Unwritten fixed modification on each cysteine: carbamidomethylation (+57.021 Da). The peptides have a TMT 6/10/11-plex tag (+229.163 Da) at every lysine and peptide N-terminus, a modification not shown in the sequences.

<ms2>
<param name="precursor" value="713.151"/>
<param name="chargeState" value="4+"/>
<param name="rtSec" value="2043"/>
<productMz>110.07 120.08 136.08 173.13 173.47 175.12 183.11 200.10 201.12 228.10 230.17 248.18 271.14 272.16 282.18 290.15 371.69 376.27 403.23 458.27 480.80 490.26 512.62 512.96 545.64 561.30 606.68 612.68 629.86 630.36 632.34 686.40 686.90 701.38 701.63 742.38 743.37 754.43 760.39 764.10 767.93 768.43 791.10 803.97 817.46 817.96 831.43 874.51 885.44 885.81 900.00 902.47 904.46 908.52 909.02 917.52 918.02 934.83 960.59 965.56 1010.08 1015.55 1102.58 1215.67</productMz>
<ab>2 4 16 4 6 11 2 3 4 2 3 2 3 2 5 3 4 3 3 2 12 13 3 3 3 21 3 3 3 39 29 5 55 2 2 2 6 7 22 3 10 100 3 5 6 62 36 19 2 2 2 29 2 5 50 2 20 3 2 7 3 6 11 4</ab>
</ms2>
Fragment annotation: y1 (175.12), y2 (290.15), y3 (403.23), y4 (490.26), y5 (561.30), y6 (632.34), y7 (760.39), y8 (831.43), y9 (902.47), y10 (1015.55), y11 (1102.58), y12 (1215.67), b4 (960.59), b4^2+ (480.80), b7^2+ (630.36), b8^2+ (686.90), b9^2+ (768.43), b10^2+ (817.96), b11^2+ (874.51), b12^2+ (918.02), b14^2+ (1010.08), y7-H2O (742.38), y7-NH3 (743.37), y7-H2O^2+ (371.69), y9-NH3 (885.44), b12-H2O^2+ (909.02), b13-H2O^2+ (965.56), internal LS-CO (173.13), internal LS-H2O (183.11), internal AQ (200.10), internal LS (201.12), internal AAQ (271.14), internal SLA (272.16), Y immonium (136.08), whole tag (230.17)
Proposed peptide: ELMKPSDIYVLSLAAQAASLDR, probability 99%
Mods: only the fixed ones
Calculated mass: 2848.5774 Da
Explained intensity: 86%
Protein match: Methylthioribulose-1-phosphate dehydratase (MDE1, G0SDZ8)
Order not fixed by the main ion series: E1-K4, P5-D7

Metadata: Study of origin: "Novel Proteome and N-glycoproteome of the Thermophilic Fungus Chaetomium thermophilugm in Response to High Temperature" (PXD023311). Sampled organism(s): Thermochaetoides thermophila. Conditions of this sample: strain: CGMCC 3.17990; material: mycelium; medium: CCM medium; time: 3 days growth; temperature: 30, 50 and 55 °C mixed in one TMT set; fraction: 16. Proteolysis: trypsin. Mass spectrometer: Q Exactive Plus. Fragmentation method: HCD.